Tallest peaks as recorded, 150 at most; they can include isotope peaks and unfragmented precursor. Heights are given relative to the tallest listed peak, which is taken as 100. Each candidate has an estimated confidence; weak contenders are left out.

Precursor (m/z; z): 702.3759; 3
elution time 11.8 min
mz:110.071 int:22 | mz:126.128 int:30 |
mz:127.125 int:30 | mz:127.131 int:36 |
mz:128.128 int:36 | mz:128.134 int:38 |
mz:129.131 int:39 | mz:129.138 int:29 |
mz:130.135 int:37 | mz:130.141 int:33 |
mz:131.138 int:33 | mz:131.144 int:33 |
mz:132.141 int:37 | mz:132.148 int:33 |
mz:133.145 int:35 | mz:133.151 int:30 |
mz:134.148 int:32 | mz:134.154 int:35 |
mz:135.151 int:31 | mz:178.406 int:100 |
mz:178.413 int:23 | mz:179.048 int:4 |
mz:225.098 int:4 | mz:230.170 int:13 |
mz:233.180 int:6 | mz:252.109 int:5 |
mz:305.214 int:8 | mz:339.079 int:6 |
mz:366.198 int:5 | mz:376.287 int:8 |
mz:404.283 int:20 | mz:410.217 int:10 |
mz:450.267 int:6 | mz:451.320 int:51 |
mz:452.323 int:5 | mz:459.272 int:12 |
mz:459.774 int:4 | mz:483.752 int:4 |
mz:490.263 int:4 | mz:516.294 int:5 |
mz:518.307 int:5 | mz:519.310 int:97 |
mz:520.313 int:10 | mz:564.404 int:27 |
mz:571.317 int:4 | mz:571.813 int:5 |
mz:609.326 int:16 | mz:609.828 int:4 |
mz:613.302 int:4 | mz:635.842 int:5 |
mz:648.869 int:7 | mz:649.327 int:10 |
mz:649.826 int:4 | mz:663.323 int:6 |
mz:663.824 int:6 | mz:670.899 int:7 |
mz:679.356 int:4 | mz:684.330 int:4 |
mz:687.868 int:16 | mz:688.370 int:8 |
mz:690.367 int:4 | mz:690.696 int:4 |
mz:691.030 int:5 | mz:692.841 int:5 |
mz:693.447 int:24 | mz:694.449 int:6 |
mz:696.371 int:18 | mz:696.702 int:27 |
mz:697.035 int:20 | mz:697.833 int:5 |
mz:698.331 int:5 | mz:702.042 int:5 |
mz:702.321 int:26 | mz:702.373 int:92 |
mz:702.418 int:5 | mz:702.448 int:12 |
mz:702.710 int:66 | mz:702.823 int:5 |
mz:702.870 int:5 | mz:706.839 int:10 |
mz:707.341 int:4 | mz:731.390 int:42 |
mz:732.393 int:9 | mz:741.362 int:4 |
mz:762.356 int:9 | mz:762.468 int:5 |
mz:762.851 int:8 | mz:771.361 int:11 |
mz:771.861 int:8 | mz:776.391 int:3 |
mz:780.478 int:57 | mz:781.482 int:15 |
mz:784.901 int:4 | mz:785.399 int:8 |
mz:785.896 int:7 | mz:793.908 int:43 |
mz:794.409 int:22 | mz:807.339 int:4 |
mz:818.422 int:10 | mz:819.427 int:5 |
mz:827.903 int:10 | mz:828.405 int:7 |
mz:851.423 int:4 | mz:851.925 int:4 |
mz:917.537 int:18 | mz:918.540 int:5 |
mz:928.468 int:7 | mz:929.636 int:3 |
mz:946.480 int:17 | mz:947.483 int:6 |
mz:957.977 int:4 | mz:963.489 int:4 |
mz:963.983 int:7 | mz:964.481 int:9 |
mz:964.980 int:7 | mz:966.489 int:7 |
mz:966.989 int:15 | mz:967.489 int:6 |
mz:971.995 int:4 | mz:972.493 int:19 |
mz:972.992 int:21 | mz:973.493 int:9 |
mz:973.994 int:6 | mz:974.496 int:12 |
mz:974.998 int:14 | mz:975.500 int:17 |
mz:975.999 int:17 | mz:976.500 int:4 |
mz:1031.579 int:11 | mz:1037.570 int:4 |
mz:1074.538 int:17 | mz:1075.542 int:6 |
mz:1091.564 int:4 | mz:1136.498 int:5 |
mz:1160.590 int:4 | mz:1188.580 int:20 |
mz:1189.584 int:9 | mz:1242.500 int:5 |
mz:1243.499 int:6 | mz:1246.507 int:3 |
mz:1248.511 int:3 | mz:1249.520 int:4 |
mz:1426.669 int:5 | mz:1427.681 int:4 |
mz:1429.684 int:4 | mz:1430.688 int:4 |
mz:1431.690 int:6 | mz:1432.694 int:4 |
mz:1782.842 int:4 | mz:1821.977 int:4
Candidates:
1. [+304.2071]-VDPDSQQNHSEIK[+304.2071] (confidence 0.99)
Calculated mass: 2104.1046 Da
Intensity explained: 74%
Backbone bonds with an ion: 11 of 12
Protein match: Nucleolar and spindle-associated protein 1 (NUSAP1, Q9BXS6)
Taxon: Homo sapiens
Precursor neutral mass: 2104.106 Da
Residues whose order the peaks leave open: P3-D4
Assignments: 110.071: H immonium | 126.128: reporter ion | 127.125: reporter ion | 127.131: reporter ion | 128.128: reporter ion | 128.134: reporter ion | 129.131: reporter ion | 129.138: reporter ion | 130.135: reporter ion | 130.141: reporter ion | 131.138: reporter ion | 131.144: reporter ion | 132.141: reporter ion | 132.148: reporter ion | 133.145: reporter ion | 133.151: reporter ion | 134.148: reporter ion | 134.154: reporter ion | 135.151: reporter ion | 225.098: internal-HS | 252.109: internal-NH | 305.214: intact tag | 376.287: a1 | 404.283: b1 | 450.267: y5-H2O(2+) | 451.320: y1 | 452.323: y1 iso1 | 459.272: y5(2+) | 459.774: y5(2+) iso1 | 516.294: y6(2+) | 519.310: b2 | 520.313: b2 iso1 | 564.404: y2 | 571.317: y7-H2O(2+) | 571.813: y7-NH3(2+) | 635.842: y8-NH3(2+) | 663.323: b9(2+) | 663.824: b9(2+) iso1 | 679.356: y9-NH3(2+) | 687.868: y9(2+) | 688.370: y9(2+) iso1 | 693.447: y3 | 694.449: y3 iso1 | 696.371: parent-H2O(3+) | 696.702: parent-NH3(3+) | 697.035: parent-NH3(3+) iso1 | 697.833: b10-H2O(2+) | 698.331: b10-H2O(2+) iso1 | 702.373: parent(3+) | 702.710: parent(3+) iso1 | 706.839: b10(2+) | 707.341: b10(2+) iso1 | 731.390: b4 | 732.393: b4 iso1 | 762.356: b11-H2O(2+) | 762.468: y4-H2O | 762.851: b11-H2O(2+) iso1 | 771.361: b11(2+) | 771.861: b11(2+) iso1 | 780.478: y4 | 781.482: y4 iso1 | 784.901: y11-H2O(2+) | 785.399: y11-NH3(2+) | 785.896: y11-NH3(2+) iso1 | 793.908: y11(2+) | 794.409: y11(2+) iso1 | 818.422: b5 | 819.427: b5 iso1 | 827.903: b12(2+) | 828.405: b12(2+) iso1 | 851.423: y12(2+) | 851.925: y12(2+) iso1 | 917.537: y5 | 918.540: y5 iso1 | 928.468: b6-H2O | 946.480: b6 | 947.483: b6 iso1 | 1031.579: y6 | 1074.538: b7 | 1075.542: b7 iso1 | 1160.590: a8 | 1188.580: b8 | 1189.584: b8 iso1

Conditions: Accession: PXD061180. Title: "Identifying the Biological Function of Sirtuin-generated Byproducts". The origin of the sample is Homo sapiens. Sample details: strain: HCT116; material: cell lysate; extract: soluble fraction after 48-58 °C heat gradient; multiplexed treatments: water control, O-acetyl-ADP-ribose, ADP-ribose, nicotinamide, NAD, AMP (1 mM each). Cleavage enzyme: trypsin. Mass spectrometer: Orbitrap Fusion Lumos. Fragmentation method: HCD.